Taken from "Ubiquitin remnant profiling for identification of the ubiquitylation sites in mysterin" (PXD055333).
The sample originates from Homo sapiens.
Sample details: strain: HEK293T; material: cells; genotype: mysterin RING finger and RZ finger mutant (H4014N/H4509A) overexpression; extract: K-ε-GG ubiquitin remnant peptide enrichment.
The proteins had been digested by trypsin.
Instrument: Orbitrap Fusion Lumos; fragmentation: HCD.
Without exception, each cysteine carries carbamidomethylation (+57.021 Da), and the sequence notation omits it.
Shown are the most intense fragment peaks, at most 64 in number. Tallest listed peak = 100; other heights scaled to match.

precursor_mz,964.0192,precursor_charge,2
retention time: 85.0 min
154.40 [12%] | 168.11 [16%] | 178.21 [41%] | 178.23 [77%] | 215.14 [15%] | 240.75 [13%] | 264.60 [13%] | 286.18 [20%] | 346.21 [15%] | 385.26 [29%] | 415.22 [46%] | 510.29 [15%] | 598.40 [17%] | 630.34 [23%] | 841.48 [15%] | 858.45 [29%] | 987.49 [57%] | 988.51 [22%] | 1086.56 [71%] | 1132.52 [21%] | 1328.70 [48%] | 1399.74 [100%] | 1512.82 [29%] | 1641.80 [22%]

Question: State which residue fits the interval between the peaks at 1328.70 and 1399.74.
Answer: Observed 71.04, residue mass 71.04, matched to alanine (A).

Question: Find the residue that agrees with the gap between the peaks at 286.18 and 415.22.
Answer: The gap is 129.04, which matches glutamate (E), residue mass 129.04.

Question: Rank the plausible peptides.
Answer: TLAEIAK(+114.04)VELDNMPLR (99%)

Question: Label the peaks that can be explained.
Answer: 1399.74 (y(11)) | 1086.56 (y(9)) | 987.49 (y(8)) | 1328.70 (y(10)) | 415.22 (b(4)) | 1512.82 (y(12)) | 858.45 (y(7)) | 385.26 (y(3)) | 630.34 (y(5)) | 286.18 (b(3)) | 215.14 (b(2)) | 841.48 (b(7)) | 510.29 (b(5)-H2O)

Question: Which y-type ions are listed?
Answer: y3, y5, y7, y8, y9, y10, y11 and y12.